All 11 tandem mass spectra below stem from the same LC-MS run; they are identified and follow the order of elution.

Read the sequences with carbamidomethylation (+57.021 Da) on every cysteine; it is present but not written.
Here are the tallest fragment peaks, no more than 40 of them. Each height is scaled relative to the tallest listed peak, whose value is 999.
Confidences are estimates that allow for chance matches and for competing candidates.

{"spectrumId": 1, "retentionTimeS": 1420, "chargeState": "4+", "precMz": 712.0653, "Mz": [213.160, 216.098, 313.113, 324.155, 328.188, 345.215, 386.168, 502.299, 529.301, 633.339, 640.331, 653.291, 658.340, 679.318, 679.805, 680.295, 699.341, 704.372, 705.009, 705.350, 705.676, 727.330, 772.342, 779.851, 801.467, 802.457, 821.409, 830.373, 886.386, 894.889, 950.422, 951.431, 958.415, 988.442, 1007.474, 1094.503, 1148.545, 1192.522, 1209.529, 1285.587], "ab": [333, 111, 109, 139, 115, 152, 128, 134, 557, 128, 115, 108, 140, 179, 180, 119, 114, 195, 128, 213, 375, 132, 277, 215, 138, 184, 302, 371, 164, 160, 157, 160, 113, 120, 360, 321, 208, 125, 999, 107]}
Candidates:
1. TSQSPPESNQETSDAHNQSDAMNQLK with an M+1 precursor 85%
Peak labels: 830.373 = y15 2+, 779.851 = y14 2+, 1148.545 = y10, 704.372 = y6, 886.386 = y16-NH3 2+, 894.889 = y16 2+, 950.422 = y17-NH3 2+, 324.155 = int. PPE, 502.299 = y4, 727.330 = b7, 633.339 = y5, 386.168 = b4-H2O, 653.291 = int. PPESNQ, 1285.587 = y11

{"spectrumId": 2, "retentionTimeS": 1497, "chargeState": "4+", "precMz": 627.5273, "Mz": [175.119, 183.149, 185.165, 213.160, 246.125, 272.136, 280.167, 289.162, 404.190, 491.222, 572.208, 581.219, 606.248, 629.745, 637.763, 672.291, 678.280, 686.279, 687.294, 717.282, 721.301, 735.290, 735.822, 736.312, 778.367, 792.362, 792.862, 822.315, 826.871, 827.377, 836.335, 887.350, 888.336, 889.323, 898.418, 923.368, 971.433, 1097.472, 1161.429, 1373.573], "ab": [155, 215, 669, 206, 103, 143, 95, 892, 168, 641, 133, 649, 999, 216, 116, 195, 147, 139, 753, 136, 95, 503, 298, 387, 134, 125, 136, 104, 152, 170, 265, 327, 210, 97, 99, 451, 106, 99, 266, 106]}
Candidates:
1. VISWCNHHHSDPISTEDSDNR with an M+1 precursor 99%
Peak labels: 606.248 = y5, 289.162 = y2, 687.294 = b11 2+, 185.165 = a2, 491.222 = y4, 735.290 = y6, 923.368 = y8, 735.822 = b12 2+, 836.335 = y7, 213.160 = b2, 827.377 = b14-H2O 2+ isotope, 404.190 = y3, 175.119 = y1, 826.871 = b14-H2O 2+, 272.136 = y2-NH3, 792.862 = b13 2+ isotope, 717.282 = y6-H2O, 792.362 = b13 2+, 1373.573 = b11

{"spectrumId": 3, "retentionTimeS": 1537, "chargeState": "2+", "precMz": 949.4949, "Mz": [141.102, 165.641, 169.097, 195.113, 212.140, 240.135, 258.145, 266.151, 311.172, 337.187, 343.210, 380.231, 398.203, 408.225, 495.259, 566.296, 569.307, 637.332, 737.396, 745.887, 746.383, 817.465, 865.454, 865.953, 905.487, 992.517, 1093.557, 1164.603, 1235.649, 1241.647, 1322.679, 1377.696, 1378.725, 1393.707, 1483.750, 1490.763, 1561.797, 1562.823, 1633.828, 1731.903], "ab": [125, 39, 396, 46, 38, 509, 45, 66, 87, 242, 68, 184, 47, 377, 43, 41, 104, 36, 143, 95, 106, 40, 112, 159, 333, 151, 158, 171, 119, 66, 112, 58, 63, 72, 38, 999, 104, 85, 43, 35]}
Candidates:
1. PAPAAPASAATSPAPAPEAPR 99%
Peak labels: 1490.763 = y16, 240.135 = int. APA, 169.097 = b2, 408.225 = b5, 905.487 = y9, 337.187 = b4, 380.231 = a5, 1164.603 = y12, 865.953 = y19 2+ isotope, 1093.557 = y11, 992.517 = y10, 737.396 = y7, 141.102 = a2, 1235.649 = y13, 865.454 = y19 2+, 1322.679 = y14, 746.383 = y16 2+ isotope, 569.307 = y5, 1561.797 = y17, 745.887 = y16 2+, 311.172 = int. APAA, 1393.707 = y15, 343.210 = y3, 266.151 = b3, 398.203 = int. PASAA, 495.259 = int. PAAPAS

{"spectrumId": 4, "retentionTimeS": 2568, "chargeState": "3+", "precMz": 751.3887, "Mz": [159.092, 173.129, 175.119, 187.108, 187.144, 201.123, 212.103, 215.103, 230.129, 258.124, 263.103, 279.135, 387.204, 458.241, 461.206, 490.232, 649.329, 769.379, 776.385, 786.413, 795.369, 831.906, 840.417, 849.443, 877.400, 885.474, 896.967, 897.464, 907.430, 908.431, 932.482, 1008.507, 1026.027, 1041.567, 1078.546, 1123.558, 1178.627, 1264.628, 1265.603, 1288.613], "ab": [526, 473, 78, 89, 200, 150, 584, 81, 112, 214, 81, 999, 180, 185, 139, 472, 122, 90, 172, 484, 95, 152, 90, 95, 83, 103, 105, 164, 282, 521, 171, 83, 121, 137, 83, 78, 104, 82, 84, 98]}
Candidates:
1. TVWAIQGCGVHGVVPATGNAQK with an M+2 precursor 90%
Peak labels: 159.092 = W immonium, 786.413 = y8, 173.129 = a2, 458.241 = b4, 387.204 = b3, 776.385 = y16 2+, 932.482 = y19 2+, 897.464 = y18 2+ isotope, 831.906 = y17-NH3 2+, 201.123 = b2, 1041.567 = y11, 896.967 = y18 2+, 1178.627 = y12, 885.474 = y9, 840.417 = y17 2+, 769.379 = y8-NH3

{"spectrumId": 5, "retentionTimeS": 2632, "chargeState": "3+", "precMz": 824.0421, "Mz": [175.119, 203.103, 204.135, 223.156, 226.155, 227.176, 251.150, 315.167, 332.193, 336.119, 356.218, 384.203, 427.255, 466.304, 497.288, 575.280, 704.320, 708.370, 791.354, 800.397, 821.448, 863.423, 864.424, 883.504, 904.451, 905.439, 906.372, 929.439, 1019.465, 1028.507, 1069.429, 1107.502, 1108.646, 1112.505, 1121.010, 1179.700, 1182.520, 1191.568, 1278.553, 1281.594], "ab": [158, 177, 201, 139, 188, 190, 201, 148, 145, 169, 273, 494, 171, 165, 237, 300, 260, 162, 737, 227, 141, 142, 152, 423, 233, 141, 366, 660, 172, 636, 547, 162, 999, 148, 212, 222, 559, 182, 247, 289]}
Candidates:
1. FVHISTDEVYGDSDLSENEQGK with an M+1 precursor 99%
Peak labels: 791.354 = y7, 929.439 = b8, 1028.507 = b9, 384.203 = b3, 575.280 = y5, 704.320 = y6, 1278.553 = y12, 497.288 = b4, 800.397 = b7, 204.135 = y2, 251.150 = int. HI, 1191.568 = b10, 1019.465 = y9, 336.119 = int. YGD, 315.167 = y3-NH3, 332.193 = y3, 223.156 = int. HI-CO

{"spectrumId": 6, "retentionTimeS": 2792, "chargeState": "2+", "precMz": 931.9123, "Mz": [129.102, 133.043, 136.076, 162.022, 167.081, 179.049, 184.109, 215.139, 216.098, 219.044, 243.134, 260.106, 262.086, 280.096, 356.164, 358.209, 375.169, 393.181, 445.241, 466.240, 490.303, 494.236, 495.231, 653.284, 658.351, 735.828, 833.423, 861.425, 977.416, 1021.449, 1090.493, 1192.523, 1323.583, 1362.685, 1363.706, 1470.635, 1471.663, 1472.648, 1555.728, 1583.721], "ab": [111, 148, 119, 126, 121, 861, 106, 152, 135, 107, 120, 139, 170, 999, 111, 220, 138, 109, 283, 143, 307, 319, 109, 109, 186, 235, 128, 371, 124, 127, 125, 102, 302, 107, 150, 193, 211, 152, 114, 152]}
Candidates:
1. ADGIHPNGVCSTNFLTC 90%
Peak labels: 280.096 = y2, 179.049 = y1, 861.425 = b9, 494.236 = b5, 1323.583 = b13, 735.828 = b14 2+, 1470.635 = b14, 262.086 = y2-H2O, 215.139 = int. LT, 1583.721 = b15, 133.043 = C(cam) immonium, 466.240 = a5, 260.106 = int. VC, 375.169 = y3-H2O, 216.098 = a3, 833.423 = a9, 1021.449 = b10, 1090.493 = b11-H2O, 1555.728 = a15, 393.181 = y3, 653.284 = b13-H2O 2+, 1192.523 = b12-NH3

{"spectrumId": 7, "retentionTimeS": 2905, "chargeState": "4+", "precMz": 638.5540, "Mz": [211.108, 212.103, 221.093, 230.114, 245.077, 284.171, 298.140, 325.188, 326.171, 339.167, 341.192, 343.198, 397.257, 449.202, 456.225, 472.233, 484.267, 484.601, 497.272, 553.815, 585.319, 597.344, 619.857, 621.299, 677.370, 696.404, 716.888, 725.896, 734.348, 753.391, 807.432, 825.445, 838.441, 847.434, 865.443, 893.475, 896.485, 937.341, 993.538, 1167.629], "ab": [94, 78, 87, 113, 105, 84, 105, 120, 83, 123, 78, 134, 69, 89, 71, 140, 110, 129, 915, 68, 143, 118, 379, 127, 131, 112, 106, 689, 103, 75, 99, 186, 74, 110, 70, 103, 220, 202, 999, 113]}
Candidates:
1. YGIDEEDDYPDSRPTVILMGHK with an M+1 precursor 90%
Peak labels: 725.896 = y13 2+, 619.857 = y11 2+, 937.341 = b8, 585.319 = y5, 472.233 = y4, 677.370 = y12 2+, 484.601 = y13 3+ isotope, 484.267 = y13 3+, 716.888 = y13-H2O 2+, 807.432 = y14 2+, 449.202 = b4, 221.093 = b2, 284.171 = y2, 341.192 = y3

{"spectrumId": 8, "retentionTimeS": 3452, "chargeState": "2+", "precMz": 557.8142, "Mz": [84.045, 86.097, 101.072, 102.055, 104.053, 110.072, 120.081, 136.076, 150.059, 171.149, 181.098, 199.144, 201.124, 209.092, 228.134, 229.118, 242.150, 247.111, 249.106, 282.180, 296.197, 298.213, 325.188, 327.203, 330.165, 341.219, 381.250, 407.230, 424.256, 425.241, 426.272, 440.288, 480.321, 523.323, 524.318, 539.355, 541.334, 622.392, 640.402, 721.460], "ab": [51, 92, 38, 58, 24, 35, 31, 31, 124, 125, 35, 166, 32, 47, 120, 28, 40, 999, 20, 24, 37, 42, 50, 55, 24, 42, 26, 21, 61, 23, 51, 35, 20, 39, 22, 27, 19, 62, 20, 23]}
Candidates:
1. VVVQLTVEPM 99%
Peak labels: 247.111 = y2, 199.144 = b2, 171.149 = a2, 150.059 = y1, 228.134 = int. VQ, 86.097 = L/I immonium, 622.392 = b6-H2O, 102.055 = E immonium, 327.203 = int. VVQ, 84.045 = E-H2O immonium, 426.272 = b4, 341.219 = int. VQL, 298.213 = b3, 242.150 = int. QL, 101.072 = Q immonium, 440.288 = int. VVQL, 201.124 = int. TV, 229.118 = int. VE, 539.355 = b5, 104.053 = M immonium, 330.165 = int. TVE, 721.460 = b7-H2O, 640.402 = b6

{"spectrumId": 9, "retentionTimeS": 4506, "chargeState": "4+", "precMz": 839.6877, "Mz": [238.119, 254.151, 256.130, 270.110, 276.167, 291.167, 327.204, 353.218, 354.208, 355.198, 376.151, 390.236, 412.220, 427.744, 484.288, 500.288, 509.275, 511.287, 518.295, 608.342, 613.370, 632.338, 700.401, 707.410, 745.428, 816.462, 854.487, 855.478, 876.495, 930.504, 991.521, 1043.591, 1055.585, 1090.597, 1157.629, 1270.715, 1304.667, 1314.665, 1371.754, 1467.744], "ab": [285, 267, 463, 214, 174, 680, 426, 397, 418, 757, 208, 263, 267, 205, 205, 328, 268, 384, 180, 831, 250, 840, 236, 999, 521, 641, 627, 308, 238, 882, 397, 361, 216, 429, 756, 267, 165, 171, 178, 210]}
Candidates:
1. GVPSAVPGVVFLSGGQSEEDATLNLNAINQVSGK with an M+1 precursor 85%
Peak labels: 930.504 = y9, 632.338 = y6, 608.342 = b7, 355.198 = int. VPSA, 1157.629 = y11, 291.167 = y3, 816.462 = y8, 745.428 = y7, 256.130 = int. PSA, 353.218 = int. VPGV, 511.287 = b6, 1043.591 = y10, 500.288 = y5-H2O, 238.119 = int. PSA-H2O, 509.275 = int. PSAVPG, 1270.715 = y12, 254.151 = b3, 412.220 = b5, 390.236 = y4, 613.370 = int. PGVVFL, 518.295 = y5, 1371.754 = y13

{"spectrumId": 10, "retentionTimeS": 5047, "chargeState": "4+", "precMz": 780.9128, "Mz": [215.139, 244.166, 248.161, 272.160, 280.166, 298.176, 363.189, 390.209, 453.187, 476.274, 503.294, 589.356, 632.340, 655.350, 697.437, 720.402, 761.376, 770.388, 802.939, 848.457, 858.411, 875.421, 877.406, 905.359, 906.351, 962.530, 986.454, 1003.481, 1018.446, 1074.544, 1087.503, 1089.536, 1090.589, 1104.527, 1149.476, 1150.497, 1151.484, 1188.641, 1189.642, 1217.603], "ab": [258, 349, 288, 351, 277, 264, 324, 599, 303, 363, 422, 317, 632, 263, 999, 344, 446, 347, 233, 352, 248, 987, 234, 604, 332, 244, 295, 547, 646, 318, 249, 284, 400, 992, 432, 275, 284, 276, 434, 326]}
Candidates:
1. SIAPSLFPALHPIDWSGIITQNEELSQR with an M+1 precursor 90%
Peak labels: 1104.527 = y9, 875.421 = y7, 632.340 = y5, 390.209 = y3, 1003.481 = y8, 761.376 = y6, 503.294 = y4, 272.160 = b3, 244.166 = a3, 1217.603 = y10, 986.454 = y8-NH3, 280.166 = int. PSL-H2O, 298.176 = int. PSL, 1087.503 = y9-NH3

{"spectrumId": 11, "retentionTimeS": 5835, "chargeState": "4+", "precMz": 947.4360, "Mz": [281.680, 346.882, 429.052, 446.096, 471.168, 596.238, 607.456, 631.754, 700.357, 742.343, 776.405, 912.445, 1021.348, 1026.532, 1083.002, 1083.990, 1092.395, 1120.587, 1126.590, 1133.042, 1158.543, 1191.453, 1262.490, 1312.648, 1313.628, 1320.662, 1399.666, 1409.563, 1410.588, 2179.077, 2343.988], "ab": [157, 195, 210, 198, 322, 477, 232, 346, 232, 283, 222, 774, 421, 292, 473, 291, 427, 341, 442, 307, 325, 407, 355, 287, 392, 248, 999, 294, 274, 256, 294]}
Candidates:
1. FGDPDECAEAVAFLVSDEASYISGETIGINGGMHAR with an M+1 precursor 90%
Peak labels: 1399.666 = y14, 912.445 = y9, 1083.002 = y21 2+, 1126.590 = y11, 1092.395 = b10, 1021.348 = b9, 1191.453 = b11, 1262.490 = b12, 1409.563 = b13, 1312.648 = y13, 742.343 = y7

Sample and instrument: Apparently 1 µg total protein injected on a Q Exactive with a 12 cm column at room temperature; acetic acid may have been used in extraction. Protease for the digest: trypsin. Which fragmentation method? HCD.